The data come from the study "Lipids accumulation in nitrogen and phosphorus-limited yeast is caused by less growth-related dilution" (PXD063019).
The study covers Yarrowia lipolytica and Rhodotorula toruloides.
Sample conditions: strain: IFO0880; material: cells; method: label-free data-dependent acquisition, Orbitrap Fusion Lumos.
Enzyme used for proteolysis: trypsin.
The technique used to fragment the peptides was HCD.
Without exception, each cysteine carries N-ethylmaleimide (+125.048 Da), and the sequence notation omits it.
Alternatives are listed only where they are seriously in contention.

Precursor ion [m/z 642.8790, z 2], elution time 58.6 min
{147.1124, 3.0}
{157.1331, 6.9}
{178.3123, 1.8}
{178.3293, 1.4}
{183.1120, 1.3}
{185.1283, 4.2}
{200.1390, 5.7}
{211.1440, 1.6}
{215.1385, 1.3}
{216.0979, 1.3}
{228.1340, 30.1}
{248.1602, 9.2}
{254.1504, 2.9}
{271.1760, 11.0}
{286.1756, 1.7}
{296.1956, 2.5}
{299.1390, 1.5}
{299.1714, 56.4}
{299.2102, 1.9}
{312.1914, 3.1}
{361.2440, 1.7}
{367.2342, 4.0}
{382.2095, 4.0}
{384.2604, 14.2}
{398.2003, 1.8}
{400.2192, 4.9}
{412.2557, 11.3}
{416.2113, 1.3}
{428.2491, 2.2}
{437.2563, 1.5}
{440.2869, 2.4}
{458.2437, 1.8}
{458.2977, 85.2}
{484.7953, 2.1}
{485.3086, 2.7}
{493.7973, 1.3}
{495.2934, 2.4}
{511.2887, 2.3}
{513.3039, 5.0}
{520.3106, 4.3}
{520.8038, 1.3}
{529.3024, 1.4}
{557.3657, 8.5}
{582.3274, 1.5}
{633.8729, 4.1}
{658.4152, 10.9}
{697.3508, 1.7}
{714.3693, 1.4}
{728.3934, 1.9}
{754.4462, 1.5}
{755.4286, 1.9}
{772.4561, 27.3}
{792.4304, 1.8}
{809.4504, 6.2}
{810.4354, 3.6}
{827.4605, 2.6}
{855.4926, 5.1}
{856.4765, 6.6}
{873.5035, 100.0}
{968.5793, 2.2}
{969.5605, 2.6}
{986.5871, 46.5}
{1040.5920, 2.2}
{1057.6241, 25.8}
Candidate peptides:
- GGIAITNTVPLTK - very strong
PTMs: none; Molecular formula: C57H101N15O18; Monoisotopic mass: 1283.7449 Da; Bonds covered: 10 of 12; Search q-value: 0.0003; Precursor neutral mass: 1283.743 Da
Assignments: y8 (873.50), y4 (458.30), b4 (299.17), y9 (986.59), b3 (228.13), y7 (772.46), y10 (1057.62), a5 (384.26), b5 (412.26), a4 (271.18), y6 (658.42), y2 (248.16), y5 (557.37), int IA-CO (157.13), y8-NH3 (856.48), b9-H2O (809.45), a3 (200.14), y8-H2O (855.49), b6 (513.30), int AITN (400.22), y10-H2O++ (520.31), int IA (185.13), prec-H2O++ (633.87), b9-NH3 (810.44), int PLT (312.19), y1 (147.11), a6 (485.31), b9 (827.46), y9-NH3 (969.56), b6-H2O (495.29), y4-H2O (440.29), y9-H2O (968.58), y8-H2O++ (428.25), y10-NH3 (1040.59), y9-H2O++ (484.80), y7-NH3 (755.43), b8 (728.39), int AIT (286.18), y3 (361.24), int PL (211.14), y8++ (437.26), y7-H2O (754.45), int TN (216.10), int IT (215.14), y9++ (493.80), y10-NH3++ (520.80), int TNTV (416.21)